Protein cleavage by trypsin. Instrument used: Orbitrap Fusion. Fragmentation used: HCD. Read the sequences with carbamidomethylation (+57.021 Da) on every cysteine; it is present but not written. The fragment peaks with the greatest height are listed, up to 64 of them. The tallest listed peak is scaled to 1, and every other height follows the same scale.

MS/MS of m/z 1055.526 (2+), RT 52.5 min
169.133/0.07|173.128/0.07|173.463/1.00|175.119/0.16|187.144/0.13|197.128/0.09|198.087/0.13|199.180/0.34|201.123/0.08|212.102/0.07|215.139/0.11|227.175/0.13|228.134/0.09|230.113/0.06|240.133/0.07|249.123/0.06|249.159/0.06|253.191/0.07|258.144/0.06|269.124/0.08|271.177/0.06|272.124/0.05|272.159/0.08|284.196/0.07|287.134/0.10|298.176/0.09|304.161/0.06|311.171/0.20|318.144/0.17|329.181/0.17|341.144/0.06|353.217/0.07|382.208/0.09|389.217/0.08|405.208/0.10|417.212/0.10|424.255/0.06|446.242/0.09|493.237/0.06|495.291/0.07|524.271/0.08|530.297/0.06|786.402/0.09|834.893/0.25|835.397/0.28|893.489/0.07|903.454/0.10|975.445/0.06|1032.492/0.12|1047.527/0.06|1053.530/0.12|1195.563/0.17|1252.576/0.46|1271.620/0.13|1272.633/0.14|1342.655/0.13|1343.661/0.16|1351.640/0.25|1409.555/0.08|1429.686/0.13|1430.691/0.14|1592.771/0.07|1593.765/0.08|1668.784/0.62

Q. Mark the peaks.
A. 175.119 is y1+, 199.180 is a2+, 227.175 is b2+, 240.133 is internal IGS-H2O, 258.144 is internal IGS, 284.196 is b3+, 287.134 is y2-NH3+, 304.161 is y2+, 318.144 is internal PGY, 329.181 is internal IGSA, 353.217 is b4-H2O+, 405.208 is y3+, 417.212 is internal PGYV, 424.255 is b5-H2O+, 834.893 is y15++, 835.397 is y15++ isotope, 903.454 is y8+, 1032.492 is y9+, 1195.563 is y10+, 1252.576 is y11+, 1351.640 is y12+, 1668.784 is y15+

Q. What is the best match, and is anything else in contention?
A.
1. LIGSAPGYVGYEEAGQLTER, 0.99

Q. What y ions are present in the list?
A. y1, y2, y3, y8, y9, y10, y11, y12 and y15.

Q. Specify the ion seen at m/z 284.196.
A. m/z 284.196 corresponds to b3+, i.e. the first 3 residues (LIG), charge 1+.

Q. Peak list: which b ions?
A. b2 and b3.

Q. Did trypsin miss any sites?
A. No missed cleavages.